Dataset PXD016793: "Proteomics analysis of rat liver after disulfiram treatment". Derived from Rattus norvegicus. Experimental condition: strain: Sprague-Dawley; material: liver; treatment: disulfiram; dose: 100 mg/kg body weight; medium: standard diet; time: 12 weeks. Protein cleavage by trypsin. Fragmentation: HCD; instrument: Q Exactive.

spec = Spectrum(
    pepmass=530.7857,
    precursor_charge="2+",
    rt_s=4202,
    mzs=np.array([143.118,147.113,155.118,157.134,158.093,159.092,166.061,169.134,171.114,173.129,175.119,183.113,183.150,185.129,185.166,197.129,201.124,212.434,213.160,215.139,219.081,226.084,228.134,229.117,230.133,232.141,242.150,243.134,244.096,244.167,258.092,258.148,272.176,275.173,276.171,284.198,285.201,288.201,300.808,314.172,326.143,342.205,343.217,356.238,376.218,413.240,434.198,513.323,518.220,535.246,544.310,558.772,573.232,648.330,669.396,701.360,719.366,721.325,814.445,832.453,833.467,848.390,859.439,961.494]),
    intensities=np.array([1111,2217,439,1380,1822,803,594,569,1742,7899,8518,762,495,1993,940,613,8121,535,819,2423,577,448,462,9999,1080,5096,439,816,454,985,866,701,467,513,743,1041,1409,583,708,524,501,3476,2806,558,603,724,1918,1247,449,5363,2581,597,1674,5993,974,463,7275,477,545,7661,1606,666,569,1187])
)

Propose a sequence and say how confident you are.
  VELALTSDGR (99%)

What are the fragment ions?
229.117 [b2]; 175.119 [y1]; 201.124 [a2]; 832.453 [y8]; 719.366 [y7]; 648.330 [y6]; 535.246 [y5]; 232.141 [y2]; 342.205 [b3]; 215.139 [LT internal]; 185.129 [LA internal]; 434.198 [y4]; 158.093 [y1-NH3]; 157.134 [LA-CO internal]; 961.494 [y9]; 243.134 [EL internal]; 413.240 [b4]; 197.129 [LT-H2O internal]; 814.445 [y8-H2O]; 314.172 [ELA internal]; 701.360 [y7-H2O]; 518.220 [y5-NH3]

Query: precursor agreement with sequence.
Referenced to the computed m/z of 530.7853, the error is +0.8 ppm.

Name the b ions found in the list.
b2, b3 and b4.

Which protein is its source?
Large ribosomal subunit protein mL42 (Mrpl42, P0C2B9), residues 46 to 55 (other genes whose proteins hold it: 2).